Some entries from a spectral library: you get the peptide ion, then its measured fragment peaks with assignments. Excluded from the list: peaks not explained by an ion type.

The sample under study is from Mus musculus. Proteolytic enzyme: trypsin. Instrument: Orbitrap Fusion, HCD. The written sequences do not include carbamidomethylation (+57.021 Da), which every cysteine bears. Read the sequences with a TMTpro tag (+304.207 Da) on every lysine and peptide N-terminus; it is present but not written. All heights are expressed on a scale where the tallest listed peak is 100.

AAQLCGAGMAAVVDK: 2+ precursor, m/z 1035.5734
(1495.802, 18%) y12+
(1405.715, 21%) b12+
(1306.655, 26%) b11+
(1235.621, 33%) b10+
(1222.680, 30%) y10+
(1164.589, 30%) b9+
(1094.618, 27%) y8+
(1033.546, 35%) b8+
(976.522, 34%) b7+
(906.560, 31%) y6+
(905.485, 23%) b6+
(848.462, 36%) b5+
(835.526, 40%) y5+
(764.488, 32%) y4+
(688.435, 35%) b4+
(665.418, 51%) y3+
(603.330, 20%) y10-NH3++
(575.350, 78%) b3+
(566.350, 46%) y2+
(451.322, 100%) y1+
(447.292, 46%) b2+
(376.253, 63%) b1+
(348.259, 22%) a1+
(305.216, 33%) whole tag
Confidence in the match: 99%

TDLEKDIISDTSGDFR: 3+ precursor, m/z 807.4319
(1225.565, 6%) y11+
(1110.551, 12%) y10+
(1050.054, 11%) b14++
(997.462, 11%) y9+
(884.377, 7%) y8+
(870.496, 12%) b10++ iso1
(869.992, 7%) b10++
(712.424, 12%) b7++
(682.320, 30%) y6+
(655.881, 25%) b6++
(598.369, 7%) b5++
(521.294, 13%) b2+
(322.189, 100%) y2+
(305.216, 10%) whole tag
(175.120, 14%) y1+
(120.081, 15%) imm F
Confidence in the match: 99%

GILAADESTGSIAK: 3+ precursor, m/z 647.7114
(1288.673, 11%) b11-H2O+
(1061.580, 7%) b8+
(1043.573, 7%) b8-H2O+
(974.550, 25%) b7+
(946.551, 4%) a7+
(880.539, 4%) y6+
(845.507, 40%) b6+
(779.497, 15%) y5+
(730.480, 36%) b5+
(722.475, 8%) y4+
(659.443, 56%) b4+
(635.442, 17%) y3+
(588.406, 58%) b3+
(560.410, 4%) a3+
(522.359, 100%) y2+
(475.321, 31%) b2+
(451.321, 71%) y1+
(447.326, 4%) a2+
(371.193, 3%) LAAD internal
(362.237, 7%) b1+
(316.114, 4%) ADE internal
(305.215, 6%) whole tag
(258.109, 12%) AAD internal
(245.077, 15%) DE internal
(201.123, 5%) SI internal
(187.071, 5%) AD internal
(173.128, 5%) SI-CO internal
(159.076, 4%) TG internal
(143.081, 4%) AA internal
(102.055, 8%) imm E
Confidence in the match: 99%

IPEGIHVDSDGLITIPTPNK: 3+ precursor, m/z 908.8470
(1032.561, 12%) y17-NH3++
(867.475, 36%) b14-H2O++
(860.518, 100%) y5+
(825.953, 14%) b13++
(814.501, 33%) b5+
(769.413, 26%) b12++
(763.462, 11%) y4+
(760.416, 10%) b12-H2O++
(712.873, 75%) b11++
(701.421, 12%) b4+
(684.362, 25%) b10++
(662.417, 64%) y3+
(583.328, 22%) b8++
(525.818, 29%) b7++
(476.285, 38%) b6++
(451.321, 42%) y1+
(418.300, 41%) b1+
(390.305, 18%) a1+
(331.712, 18%) y3++
(305.215, 22%) whole tag
(110.071, 16%) imm H
Confidence in the match: 90%